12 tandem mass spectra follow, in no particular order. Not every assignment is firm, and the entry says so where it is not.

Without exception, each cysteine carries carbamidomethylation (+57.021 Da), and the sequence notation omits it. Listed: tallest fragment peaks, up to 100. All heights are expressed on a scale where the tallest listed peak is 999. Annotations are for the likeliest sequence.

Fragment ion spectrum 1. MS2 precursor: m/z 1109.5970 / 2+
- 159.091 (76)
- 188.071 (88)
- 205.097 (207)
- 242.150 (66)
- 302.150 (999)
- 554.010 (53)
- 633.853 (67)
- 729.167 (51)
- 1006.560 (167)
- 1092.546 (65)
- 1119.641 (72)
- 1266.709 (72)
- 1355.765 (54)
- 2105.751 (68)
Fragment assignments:
1006.560 → y_9
242.150 → b_3 +GAL
Match: GALSIEIRSPMGTTSQLLSTR
Posterior probability: 0.60
Alternative assignments: something unlisted 0.40

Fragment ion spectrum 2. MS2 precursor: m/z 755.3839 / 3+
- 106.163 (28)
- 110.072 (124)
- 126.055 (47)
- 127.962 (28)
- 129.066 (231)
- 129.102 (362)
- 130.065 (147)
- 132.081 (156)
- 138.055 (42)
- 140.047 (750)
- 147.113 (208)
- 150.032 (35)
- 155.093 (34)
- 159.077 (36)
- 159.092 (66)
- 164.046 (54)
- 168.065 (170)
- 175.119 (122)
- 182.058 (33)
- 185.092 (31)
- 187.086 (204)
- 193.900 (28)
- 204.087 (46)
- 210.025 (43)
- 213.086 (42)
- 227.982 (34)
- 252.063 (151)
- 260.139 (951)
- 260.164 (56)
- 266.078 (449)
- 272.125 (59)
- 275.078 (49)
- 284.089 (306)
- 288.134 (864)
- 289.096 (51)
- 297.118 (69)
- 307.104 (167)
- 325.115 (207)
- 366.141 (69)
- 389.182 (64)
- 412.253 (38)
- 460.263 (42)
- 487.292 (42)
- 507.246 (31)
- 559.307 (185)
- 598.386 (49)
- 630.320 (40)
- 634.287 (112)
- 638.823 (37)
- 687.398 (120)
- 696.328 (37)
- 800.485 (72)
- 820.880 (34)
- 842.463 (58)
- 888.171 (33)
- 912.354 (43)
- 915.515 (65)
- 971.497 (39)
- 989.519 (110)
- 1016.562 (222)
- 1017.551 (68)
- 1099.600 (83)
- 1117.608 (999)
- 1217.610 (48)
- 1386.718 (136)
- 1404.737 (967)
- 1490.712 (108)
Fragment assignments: nothing assigned
Match: unknown

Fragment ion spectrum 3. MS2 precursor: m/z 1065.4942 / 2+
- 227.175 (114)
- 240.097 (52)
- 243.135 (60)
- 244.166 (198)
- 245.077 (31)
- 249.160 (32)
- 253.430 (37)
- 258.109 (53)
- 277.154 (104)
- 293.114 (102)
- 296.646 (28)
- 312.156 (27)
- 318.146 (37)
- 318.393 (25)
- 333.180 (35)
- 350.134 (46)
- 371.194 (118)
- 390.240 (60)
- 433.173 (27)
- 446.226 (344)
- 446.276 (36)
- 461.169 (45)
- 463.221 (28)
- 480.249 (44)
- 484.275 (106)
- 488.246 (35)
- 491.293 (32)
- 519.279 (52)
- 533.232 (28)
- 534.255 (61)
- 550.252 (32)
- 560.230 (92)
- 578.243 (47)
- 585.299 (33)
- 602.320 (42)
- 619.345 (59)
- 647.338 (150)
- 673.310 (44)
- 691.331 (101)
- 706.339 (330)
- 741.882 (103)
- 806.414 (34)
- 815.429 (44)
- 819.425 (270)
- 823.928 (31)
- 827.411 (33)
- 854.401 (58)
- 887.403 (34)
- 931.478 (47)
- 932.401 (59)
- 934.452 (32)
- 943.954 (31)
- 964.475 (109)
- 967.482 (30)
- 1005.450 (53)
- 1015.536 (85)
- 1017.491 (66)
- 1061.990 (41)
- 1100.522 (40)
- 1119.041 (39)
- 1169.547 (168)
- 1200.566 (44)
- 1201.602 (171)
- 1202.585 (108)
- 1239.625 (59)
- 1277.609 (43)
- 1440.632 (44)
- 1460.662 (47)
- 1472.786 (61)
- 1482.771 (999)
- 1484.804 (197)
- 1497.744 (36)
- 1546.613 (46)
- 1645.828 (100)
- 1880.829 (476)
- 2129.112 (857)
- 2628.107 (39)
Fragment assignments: nothing assigned
Match: unidentified

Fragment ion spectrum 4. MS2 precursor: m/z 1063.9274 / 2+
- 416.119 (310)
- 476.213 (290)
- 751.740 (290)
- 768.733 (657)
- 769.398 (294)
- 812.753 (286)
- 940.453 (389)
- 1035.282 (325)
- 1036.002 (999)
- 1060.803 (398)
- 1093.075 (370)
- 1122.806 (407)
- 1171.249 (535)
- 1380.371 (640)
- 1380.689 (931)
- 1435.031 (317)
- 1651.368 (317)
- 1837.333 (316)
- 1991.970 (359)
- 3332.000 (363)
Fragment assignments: nothing assigned
Match: unidentified

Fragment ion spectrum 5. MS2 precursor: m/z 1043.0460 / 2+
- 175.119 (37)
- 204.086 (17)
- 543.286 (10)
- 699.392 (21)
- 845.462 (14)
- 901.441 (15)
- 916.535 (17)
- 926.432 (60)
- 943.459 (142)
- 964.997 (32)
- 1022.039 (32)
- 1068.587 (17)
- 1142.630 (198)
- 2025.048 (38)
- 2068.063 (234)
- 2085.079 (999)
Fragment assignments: nothing assigned
Match: unidentified

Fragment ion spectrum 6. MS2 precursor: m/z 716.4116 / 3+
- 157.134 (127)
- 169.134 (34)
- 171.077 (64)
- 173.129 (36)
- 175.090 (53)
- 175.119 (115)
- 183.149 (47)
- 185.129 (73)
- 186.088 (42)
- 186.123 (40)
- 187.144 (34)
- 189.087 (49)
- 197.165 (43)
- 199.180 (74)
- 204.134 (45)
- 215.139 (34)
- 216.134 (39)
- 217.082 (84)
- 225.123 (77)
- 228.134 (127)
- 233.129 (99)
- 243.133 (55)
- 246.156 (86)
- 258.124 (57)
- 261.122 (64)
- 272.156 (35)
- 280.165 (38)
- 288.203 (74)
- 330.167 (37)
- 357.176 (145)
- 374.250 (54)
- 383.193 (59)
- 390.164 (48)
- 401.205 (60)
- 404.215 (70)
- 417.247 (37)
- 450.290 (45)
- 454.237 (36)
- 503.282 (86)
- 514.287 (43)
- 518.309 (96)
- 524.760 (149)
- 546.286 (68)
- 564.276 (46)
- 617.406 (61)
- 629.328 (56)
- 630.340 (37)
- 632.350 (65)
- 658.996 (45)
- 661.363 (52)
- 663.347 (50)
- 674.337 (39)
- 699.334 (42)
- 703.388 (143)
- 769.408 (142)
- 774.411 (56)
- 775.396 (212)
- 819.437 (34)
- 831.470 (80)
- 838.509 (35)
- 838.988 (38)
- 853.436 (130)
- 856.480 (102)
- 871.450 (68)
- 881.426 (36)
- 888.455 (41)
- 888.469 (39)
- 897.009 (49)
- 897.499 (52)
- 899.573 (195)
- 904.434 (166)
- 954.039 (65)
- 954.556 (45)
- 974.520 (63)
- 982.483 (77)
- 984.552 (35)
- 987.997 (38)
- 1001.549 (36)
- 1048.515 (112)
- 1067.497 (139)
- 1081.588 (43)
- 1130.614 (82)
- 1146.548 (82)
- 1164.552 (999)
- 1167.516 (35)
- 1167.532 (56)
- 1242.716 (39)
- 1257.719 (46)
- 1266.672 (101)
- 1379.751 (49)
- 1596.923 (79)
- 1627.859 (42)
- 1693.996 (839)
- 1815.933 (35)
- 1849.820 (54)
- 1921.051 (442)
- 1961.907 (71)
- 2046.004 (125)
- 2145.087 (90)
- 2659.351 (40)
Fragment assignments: nothing assigned
Match: none found

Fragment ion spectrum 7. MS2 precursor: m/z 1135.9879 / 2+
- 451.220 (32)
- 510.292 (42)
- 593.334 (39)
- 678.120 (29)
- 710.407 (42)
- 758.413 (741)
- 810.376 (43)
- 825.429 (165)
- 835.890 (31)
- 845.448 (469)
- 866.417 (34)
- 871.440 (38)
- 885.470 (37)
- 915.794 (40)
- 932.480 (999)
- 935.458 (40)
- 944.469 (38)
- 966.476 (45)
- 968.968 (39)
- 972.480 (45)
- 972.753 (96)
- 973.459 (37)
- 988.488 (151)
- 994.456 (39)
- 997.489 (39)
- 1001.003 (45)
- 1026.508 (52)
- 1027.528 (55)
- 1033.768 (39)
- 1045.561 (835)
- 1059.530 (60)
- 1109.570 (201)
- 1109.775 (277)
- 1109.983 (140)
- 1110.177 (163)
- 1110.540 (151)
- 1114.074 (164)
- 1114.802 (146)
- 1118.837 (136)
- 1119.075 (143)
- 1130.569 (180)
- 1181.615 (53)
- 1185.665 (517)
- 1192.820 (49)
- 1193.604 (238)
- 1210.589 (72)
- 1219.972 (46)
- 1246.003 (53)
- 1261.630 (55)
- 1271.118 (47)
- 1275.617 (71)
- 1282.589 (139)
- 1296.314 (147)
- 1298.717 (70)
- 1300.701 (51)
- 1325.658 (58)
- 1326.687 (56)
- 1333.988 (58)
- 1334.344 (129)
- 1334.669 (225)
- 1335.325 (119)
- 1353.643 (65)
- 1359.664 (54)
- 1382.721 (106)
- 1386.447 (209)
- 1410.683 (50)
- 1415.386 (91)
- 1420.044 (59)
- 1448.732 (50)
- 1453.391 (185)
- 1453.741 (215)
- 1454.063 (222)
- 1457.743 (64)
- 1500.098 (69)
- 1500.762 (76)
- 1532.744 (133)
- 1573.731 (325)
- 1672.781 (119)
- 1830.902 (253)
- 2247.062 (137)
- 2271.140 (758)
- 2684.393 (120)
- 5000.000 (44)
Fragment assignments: nothing assigned
Match: not identified

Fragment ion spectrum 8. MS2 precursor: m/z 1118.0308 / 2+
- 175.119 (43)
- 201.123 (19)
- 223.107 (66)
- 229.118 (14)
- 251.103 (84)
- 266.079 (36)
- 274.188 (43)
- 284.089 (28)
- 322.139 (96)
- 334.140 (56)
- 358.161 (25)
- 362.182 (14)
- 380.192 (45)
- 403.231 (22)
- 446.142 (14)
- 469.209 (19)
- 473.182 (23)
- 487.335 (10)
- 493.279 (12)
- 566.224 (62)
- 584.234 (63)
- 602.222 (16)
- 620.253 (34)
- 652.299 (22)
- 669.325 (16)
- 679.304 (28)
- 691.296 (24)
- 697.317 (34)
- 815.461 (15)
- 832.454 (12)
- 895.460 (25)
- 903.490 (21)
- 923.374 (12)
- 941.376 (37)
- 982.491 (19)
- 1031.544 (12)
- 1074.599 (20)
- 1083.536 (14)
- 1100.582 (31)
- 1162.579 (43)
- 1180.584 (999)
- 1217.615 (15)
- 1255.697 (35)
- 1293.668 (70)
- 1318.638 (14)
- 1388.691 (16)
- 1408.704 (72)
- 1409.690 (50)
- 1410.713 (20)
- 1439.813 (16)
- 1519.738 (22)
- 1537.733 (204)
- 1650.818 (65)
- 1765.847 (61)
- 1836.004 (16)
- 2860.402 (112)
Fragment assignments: nothing assigned
Match: unknown

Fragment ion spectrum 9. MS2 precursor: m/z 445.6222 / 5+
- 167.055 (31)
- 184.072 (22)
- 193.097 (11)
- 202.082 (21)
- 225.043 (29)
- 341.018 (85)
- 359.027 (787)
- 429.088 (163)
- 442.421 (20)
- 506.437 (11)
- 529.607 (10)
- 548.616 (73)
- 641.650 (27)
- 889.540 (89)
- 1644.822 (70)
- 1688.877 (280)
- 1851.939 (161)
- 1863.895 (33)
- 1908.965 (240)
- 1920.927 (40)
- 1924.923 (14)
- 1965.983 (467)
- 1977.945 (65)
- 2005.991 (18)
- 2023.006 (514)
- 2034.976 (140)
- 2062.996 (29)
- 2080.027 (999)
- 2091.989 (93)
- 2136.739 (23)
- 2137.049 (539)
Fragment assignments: nothing assigned
Match: unassigned

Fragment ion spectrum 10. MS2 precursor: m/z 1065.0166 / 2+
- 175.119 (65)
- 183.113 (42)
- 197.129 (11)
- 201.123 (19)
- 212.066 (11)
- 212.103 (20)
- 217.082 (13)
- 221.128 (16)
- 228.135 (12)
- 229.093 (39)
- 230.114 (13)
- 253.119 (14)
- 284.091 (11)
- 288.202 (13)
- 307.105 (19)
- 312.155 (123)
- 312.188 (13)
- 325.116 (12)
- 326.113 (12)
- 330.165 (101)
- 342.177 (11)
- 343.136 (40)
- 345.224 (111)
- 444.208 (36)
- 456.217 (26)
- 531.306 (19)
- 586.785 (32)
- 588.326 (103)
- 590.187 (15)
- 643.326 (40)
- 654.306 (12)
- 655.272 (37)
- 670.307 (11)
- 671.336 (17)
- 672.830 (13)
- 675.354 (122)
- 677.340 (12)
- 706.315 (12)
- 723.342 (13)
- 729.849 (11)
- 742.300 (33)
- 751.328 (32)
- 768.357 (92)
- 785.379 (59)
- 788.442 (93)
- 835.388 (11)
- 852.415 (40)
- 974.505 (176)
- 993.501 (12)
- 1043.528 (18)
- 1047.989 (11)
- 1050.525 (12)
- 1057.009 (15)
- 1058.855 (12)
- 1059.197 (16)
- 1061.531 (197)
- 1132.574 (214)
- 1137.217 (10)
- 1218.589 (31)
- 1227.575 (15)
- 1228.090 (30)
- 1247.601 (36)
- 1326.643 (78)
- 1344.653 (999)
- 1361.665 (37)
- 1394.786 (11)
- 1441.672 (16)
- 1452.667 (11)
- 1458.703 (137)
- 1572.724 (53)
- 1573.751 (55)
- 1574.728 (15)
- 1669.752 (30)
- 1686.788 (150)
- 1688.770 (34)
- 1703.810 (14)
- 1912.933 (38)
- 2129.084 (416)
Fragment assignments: nothing assigned
Match: no peptide assigned

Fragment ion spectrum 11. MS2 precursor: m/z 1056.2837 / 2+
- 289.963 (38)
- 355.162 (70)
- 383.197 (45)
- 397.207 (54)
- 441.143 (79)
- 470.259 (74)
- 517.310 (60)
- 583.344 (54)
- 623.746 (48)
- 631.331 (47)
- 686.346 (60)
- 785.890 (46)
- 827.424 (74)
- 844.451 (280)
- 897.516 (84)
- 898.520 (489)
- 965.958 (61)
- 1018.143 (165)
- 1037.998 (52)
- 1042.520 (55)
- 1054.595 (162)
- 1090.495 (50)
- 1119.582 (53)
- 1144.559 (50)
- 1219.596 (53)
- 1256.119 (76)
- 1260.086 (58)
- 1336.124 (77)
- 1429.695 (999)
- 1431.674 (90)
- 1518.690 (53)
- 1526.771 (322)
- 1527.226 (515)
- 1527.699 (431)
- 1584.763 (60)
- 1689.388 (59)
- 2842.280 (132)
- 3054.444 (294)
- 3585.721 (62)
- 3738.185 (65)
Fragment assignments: nothing assigned
Match: none found

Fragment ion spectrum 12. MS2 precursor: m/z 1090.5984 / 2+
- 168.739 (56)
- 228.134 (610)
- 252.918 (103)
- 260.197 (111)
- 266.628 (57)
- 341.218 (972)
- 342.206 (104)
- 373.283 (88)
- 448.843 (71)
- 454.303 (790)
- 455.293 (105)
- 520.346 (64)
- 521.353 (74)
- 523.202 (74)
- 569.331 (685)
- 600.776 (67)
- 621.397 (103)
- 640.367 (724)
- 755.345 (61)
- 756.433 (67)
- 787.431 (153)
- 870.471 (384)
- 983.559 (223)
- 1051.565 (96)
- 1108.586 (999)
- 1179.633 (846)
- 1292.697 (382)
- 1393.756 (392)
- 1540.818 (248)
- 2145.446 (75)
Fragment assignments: nothing assigned
Match: unidentified

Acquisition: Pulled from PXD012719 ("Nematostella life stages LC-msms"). The sample was prepared from Nematostella vectensis. The protein sample was treated with trypsin for digestion. Mass spectrometer: Q Exactive. Fragment peaks have been charge-reduced to 1+ wherever their charge could be determined.